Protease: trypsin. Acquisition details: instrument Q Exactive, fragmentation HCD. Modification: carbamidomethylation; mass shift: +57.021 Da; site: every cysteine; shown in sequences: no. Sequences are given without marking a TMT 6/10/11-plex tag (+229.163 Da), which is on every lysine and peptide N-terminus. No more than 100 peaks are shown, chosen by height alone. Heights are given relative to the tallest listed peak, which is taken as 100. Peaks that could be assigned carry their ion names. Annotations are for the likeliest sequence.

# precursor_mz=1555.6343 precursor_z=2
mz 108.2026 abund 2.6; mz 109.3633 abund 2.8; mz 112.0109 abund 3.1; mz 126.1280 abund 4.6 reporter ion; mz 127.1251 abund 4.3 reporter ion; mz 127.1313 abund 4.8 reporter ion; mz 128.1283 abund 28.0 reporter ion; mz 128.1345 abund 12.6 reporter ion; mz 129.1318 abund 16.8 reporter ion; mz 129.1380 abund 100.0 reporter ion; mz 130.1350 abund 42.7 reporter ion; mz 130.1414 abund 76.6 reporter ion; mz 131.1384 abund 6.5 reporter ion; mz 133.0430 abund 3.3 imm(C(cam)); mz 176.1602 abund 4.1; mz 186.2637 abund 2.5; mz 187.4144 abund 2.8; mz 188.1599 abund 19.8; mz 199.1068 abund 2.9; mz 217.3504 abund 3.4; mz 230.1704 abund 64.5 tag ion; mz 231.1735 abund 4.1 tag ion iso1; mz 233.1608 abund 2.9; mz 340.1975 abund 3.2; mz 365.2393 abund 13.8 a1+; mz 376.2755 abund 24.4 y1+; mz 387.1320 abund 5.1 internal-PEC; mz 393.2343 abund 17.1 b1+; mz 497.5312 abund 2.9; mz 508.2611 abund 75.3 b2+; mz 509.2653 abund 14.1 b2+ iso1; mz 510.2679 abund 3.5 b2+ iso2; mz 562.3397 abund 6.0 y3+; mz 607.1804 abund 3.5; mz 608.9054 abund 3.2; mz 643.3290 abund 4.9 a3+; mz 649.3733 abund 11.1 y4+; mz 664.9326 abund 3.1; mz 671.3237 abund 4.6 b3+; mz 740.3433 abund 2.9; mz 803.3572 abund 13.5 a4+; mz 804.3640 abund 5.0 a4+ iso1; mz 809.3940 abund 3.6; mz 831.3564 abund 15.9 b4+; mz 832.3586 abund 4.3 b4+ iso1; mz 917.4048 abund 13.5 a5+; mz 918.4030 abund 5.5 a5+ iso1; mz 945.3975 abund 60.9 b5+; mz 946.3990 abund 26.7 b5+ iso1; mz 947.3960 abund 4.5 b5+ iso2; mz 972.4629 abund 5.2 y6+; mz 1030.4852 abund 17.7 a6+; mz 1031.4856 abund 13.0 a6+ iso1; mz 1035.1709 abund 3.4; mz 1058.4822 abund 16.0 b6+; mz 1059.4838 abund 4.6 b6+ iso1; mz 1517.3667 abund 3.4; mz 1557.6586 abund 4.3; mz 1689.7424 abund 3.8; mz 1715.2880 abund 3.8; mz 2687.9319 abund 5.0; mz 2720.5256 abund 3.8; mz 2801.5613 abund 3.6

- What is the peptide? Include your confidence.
  YDYCNIPECEEECM[Oxidation]YCSGEK
How sure: very strong

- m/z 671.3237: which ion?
  Assignment for m/z 671.3237: b3+, i.e. the first 3 residues (YDY), charge 1+.

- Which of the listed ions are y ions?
  y1, y3, y4 and y6.

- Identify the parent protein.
  Plasminogen (Plg, P20918), residues 173 to 192.